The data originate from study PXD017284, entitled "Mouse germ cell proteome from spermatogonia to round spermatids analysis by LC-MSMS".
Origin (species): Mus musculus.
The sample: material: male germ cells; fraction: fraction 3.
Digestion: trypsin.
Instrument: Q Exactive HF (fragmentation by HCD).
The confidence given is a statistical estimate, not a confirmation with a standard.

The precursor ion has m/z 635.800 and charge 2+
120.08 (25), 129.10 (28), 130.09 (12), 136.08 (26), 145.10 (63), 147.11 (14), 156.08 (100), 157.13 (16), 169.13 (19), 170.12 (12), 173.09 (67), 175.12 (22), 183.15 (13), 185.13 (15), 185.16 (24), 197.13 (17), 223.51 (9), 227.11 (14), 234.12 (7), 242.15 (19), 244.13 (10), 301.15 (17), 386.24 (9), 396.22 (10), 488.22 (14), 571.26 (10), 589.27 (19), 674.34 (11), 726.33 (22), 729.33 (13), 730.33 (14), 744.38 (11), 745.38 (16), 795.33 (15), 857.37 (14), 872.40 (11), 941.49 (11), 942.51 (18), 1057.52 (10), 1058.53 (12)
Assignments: 156.08: y1 +H | 227.11: y2 +A | 488.22: y4 +FN | 589.27: y5 +T | 726.33: y6 +H | 857.37: y7 +M | 173.09: b2 +TA | 244.13: b3 +A | 301.15: b4 +G | 571.26: y5-H2O | 396.22: b5-H2O | 145.10: a2 | 242.15: int. AGL | 120.08: immonium F
Peptide call: TAAGLMHTFNAH
Confidence: 0.99
Runners-up: none
Theoretical neutral mass: 1269.5924 Da
Intensity explained: 51%
Bonds covered: 9 of 11
Neutral mass: 1269.585 Da